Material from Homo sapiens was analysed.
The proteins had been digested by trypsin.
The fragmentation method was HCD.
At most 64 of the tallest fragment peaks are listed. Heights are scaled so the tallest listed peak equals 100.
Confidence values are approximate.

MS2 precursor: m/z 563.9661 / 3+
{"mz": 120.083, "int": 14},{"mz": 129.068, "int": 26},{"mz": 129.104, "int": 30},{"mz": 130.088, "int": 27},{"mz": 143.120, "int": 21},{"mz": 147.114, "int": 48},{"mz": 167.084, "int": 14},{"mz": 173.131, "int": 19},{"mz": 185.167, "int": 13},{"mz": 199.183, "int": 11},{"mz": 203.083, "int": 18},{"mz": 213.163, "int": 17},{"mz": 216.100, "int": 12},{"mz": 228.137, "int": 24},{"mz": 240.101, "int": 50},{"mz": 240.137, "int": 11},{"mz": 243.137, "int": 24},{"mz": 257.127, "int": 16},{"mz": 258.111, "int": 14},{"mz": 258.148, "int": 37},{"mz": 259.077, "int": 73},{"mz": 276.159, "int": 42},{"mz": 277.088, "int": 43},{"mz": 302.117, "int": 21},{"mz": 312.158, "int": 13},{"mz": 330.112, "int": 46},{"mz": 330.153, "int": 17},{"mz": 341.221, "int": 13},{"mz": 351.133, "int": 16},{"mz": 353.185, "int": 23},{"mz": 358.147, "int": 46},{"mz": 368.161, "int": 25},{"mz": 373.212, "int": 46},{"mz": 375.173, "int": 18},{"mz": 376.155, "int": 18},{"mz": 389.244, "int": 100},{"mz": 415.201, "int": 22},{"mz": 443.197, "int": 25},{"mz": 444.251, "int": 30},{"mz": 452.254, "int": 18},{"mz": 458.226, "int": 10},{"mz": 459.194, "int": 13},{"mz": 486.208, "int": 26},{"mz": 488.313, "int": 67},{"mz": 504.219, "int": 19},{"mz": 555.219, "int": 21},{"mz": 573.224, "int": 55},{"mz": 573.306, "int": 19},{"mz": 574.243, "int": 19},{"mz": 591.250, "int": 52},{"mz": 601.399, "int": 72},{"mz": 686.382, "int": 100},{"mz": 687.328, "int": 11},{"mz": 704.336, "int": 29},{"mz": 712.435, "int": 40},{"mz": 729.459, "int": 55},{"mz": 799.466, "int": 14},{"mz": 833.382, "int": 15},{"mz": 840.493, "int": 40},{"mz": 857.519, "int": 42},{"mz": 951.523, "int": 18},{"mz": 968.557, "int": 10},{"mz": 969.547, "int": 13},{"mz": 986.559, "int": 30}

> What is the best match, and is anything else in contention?
EM[Oxidation]VQSLEQQLVLEK
Reliability: 99%

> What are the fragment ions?
y1-H2O at 129.10 | y1-NH3 at 130.09 | y1 at 147.11 | internal-LV-CO at 185.17 | internal-LV at 213.16 | internal-QS at 216.10 | internal-VQ at 228.14 | internal-EQ-H2O at 240.10 | internal-LE at 243.14 | internal-QQ at 257.13 | internal-EQ at 258.11 | y2-H2O at 258.15 | b2-H2O at 259.08 | y2 at 276.16 | b2 at 277.09 | b3-CH4SO at 312.16 | internal-QLV at 341.22 | b3-H2O at 358.15 | internal-M[Oxidation]VQ at 375.17 | b3 at 376.16 | y3 at 389.24 | b4-H2O at 486.21 | y4 at 488.31 | b4 at 504.22 | b5 at 591.25 | y5 at 601.40 | b6 at 704.34 | y6-NH3 at 712.44 | y6 at 729.46 | b7 at 833.38 | y7-NH3 at 840.49 | y7 at 857.52 | y8-H2O at 968.56 | y8 at 986.56

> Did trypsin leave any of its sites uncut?
None were missed.

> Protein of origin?
Forkhead box protein P3 (FOXP3, Q9BZS1), residues 237 to 250.

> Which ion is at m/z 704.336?
m/z 704.336 is labelled b6, which refers to the first 6 residues (EMVQSL), charge 1+.

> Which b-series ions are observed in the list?
b2, b3, b4, b5, b6 and b7.